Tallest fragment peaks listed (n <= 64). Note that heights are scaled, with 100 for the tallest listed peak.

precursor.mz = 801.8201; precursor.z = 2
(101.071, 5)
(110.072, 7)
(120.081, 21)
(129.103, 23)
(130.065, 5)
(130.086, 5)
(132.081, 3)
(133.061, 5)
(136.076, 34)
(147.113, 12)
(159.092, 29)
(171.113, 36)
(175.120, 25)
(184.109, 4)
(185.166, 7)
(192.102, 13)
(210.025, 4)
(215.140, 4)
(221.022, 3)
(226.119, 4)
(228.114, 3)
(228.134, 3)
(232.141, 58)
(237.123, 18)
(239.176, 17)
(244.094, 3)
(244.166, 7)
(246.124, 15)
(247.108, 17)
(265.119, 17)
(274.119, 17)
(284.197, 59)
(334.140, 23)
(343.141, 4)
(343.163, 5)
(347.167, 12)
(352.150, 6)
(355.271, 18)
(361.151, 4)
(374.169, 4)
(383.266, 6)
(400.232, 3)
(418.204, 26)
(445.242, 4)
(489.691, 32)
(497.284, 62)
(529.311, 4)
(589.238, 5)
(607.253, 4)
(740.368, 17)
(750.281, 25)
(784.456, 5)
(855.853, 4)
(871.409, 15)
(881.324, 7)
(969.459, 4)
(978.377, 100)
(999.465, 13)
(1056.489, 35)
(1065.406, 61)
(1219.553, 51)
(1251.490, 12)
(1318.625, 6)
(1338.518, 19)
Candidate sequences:
- YTSWSPMGC(cam)DAN(deam)GR (firm)
Modified residues: carbamidomethylation on C9 and deamidation on N12
Elemental formula: C66H95N19O24S2
Calculated mass: 1601.6239 Da
Precursor error: +1.1 ppm
Bonds covered: 10 of 13
From protein: General transcription factor 3C polypeptide 4 (GTF3C4, Q9UKN8)
Species: Homo sapiens
Neutral mass: 1601.626 Da
Order not shown by the fragments: Y1-T2, G8-D10
Peaks accounted for: 175.120 y1, 232.141 y2, 347.167 y3, 418.204 y4, 750.281 y7, 881.324 y8, 978.377 y9, 489.691 y9 2+, 1065.406 y10, 1251.490 y11, 1338.518 y12, 265.119 b2, 352.150 b3, 247.108 b2-H2O, 334.140 b3-H2O, 607.253 b5-H2O, 237.123 a2, 244.094 int(AN(deam)G), 246.124 int(SW-CO), 274.119 int(SW), 343.141 int(SWS-H2O), 361.151 int(SWS), 136.076 Y immonium, 159.092 W immonium

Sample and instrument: The sample is from Homo sapiens. The sample: material: kidney tissue; method: LC-MS/MS, Q Exactive HF. Cleavage enzyme: trypsin. Fragmented by HCD.